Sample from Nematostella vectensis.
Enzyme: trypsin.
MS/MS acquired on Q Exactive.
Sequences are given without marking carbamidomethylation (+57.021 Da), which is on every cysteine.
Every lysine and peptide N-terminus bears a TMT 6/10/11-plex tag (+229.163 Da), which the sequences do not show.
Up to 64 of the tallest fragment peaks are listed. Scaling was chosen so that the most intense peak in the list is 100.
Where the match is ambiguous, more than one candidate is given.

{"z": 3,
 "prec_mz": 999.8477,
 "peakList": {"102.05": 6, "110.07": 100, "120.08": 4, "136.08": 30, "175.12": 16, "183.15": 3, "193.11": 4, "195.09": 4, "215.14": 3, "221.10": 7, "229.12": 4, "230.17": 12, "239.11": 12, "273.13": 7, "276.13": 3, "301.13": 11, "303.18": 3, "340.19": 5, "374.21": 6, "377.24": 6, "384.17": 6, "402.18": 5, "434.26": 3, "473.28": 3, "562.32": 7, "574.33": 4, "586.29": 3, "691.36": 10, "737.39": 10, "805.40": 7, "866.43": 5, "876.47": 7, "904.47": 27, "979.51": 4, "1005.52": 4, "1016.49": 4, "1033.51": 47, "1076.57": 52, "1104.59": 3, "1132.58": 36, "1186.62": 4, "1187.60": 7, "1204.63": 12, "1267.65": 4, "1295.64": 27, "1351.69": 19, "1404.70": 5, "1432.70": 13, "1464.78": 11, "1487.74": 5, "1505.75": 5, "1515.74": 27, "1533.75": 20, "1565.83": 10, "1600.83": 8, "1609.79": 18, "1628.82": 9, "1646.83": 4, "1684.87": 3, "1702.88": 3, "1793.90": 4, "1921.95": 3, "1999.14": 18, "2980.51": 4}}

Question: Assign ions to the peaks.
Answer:
175.12: y1
303.18: y2
374.21: y3
473.28: y4
574.33: y5
737.39: y6
866.43: y7
979.51: y8
1076.57: y9
1204.63: y10
1351.69: y11
1464.78: y12
1565.83: y13
1702.88: y14
377.24: b1
434.26: b2
562.32: b3
691.36: b4
805.40: b5
904.47: b6
1033.51: b7
1132.58: b8
1295.64: b9
1432.70: b10
1533.75: b11
1646.83: b12
1793.90: b13
1921.95: b14
1186.62: y10-H2O
1187.60: y10-NH3
1684.87: y14-H2O
1016.49: b7-NH3
1515.74: b11-H2O
1628.82: b12-H2O
876.47: a6
1005.52: a7
1104.59: a8
1267.65: a9
1404.70: a10
1505.75: a11
215.14: int(TL)
221.10: int(HT-H2O)
229.12: int(VE)
239.11: int(HT)
273.13: int(YH-CO)
276.13: int(FQ)
301.13: int(YH)
340.19: int(PLE)
384.17: int(YHT-H2O)
402.18: int(YHT)
102.05: imm. E
110.07: imm. H
120.08: imm. F
136.08: imm. Y
230.17: intact tag

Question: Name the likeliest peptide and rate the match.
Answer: FGQENVEVYHTLFQPLEYTVAQR (99%)